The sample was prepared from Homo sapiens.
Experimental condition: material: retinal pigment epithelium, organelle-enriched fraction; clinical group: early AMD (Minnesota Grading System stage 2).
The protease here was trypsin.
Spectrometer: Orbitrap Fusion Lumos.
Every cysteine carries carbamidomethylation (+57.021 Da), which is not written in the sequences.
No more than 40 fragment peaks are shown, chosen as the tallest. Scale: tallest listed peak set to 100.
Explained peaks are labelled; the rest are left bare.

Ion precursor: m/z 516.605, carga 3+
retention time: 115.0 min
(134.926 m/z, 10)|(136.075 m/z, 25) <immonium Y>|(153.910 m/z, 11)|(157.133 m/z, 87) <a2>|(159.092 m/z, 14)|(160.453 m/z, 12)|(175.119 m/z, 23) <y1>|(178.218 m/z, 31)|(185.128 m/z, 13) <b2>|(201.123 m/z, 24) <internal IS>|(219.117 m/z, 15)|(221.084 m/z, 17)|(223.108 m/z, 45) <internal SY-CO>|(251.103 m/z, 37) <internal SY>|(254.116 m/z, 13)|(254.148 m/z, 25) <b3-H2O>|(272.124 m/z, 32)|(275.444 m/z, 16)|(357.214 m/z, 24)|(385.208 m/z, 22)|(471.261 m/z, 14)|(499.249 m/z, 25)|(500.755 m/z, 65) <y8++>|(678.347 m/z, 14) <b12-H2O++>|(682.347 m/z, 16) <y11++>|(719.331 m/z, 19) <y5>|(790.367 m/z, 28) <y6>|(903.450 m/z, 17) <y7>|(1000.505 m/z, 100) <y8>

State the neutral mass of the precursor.
Take the m/z, subtract 1.00728, multiply what remains by 3, and you get 1546.793 Da.

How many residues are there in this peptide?
13 residues in total.

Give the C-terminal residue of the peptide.
Arginine, i.e. R.

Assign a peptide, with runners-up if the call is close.
- AISYLPLAHMFER - 99%

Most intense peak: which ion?
m/z 1000.505 corresponds to y8, i.e. the last 8 residues (PLAHMFER), charge 1+.

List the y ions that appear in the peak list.
y1, y5, y6, y7, y8 and y11.

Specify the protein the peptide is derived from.
Long-chain-fatty-acid--CoA ligase 5 (ACSL5, Q9ULC5), residues 301 to 313.

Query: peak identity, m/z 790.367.
m/z 790.367 is assigned as y6, that is, the last 6 residues (AHMFER), charge 1+.